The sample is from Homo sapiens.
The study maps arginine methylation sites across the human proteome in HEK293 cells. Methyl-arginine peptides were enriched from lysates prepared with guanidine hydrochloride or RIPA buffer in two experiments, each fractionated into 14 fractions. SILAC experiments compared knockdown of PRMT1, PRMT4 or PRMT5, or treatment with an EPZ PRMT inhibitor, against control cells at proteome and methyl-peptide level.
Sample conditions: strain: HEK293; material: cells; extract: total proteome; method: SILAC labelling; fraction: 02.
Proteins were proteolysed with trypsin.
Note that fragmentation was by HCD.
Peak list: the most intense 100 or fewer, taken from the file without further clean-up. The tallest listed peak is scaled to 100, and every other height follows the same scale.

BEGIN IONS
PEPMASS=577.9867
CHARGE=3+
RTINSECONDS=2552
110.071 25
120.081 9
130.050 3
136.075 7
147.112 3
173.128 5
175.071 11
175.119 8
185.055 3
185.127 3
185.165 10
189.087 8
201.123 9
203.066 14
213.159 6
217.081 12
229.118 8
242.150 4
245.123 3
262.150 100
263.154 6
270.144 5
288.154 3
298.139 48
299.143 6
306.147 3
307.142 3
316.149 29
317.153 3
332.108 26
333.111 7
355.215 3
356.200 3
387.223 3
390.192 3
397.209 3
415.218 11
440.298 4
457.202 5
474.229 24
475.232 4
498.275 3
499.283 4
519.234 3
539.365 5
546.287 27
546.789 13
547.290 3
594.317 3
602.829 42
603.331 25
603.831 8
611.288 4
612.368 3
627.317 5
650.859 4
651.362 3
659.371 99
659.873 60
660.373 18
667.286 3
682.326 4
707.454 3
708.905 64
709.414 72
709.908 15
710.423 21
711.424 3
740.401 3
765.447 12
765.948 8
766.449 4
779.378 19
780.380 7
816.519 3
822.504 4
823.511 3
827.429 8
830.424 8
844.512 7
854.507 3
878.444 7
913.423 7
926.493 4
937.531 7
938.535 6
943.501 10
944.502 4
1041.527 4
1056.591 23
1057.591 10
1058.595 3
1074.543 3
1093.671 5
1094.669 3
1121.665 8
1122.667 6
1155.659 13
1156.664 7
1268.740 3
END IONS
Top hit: DSLVLLGRVPAHPDSR
Confidence: 0.99
Modifications: none
Formula: C75H126N24O23
Theoretical neutral mass: 1730.9428 Da
Precursor mass error: -2.6 ppm
Bonds covered: 12 of 15
Protein: Probable cytosolic iron-sulfur protein assembly protein CIAO1 (CIAO1, O76071)
Location: 3-18
Organism: Homo sapiens
Neutral mass: 1730.938 Da
Residues the ladder does not order: D1-S2, G7-R8, P13-D14
Fragment assignments: 110.071 Imm-H | 173.128 int(SL-CO) | 175.071 a2 | 175.119 y1 | 185.055 b2-H2O | 185.165 int(LV-CO) | 201.123 int(SL) | 203.066 b2 | 213.159 int(LV) | 245.123 y2-NH3 | 262.150 y2 | 263.154 y2 iso1 | 288.154 a3 | 298.139 b3-H2O | 299.143 b3-H2O iso1 | 306.147 y5²⁺ | 316.149 b3 | 317.153 b3 iso1 | 387.223 a4 | 390.192 y7²⁺ | 397.209 b4-H2O | 415.218 b4 | 440.298 int(LLGR) | 457.202 y4-NH3 | 474.229 y4 | 475.232 y4 iso1 | 546.287 y10²⁺ | 546.789 y10²⁺ iso1 | 547.290 y10²⁺ iso2 | 594.317 y11-NH3²⁺ | 602.829 y11²⁺ | 603.331 y11²⁺ iso1 | 603.831 y11²⁺ iso2 | 611.288 y5 | 650.859 y12-NH3²⁺ | 651.362 y12-NH3²⁺ iso1 | 659.371 y12²⁺ | 659.873 y12²⁺ iso1 | 660.373 y12²⁺ iso2 | 682.326 y6 | 708.905 y13²⁺ | 765.447 y14²⁺ | 765.948 y14²⁺ iso1 | 766.449 y14²⁺ iso2 | 779.378 y7 | 780.380 y7 iso1 | 854.507 b8 | 878.444 y8 | 1074.543 y10-NH3 | 1093.671 a11 | 1094.669 a11 iso1 | 1121.665 b11 | 1122.667 b11 iso1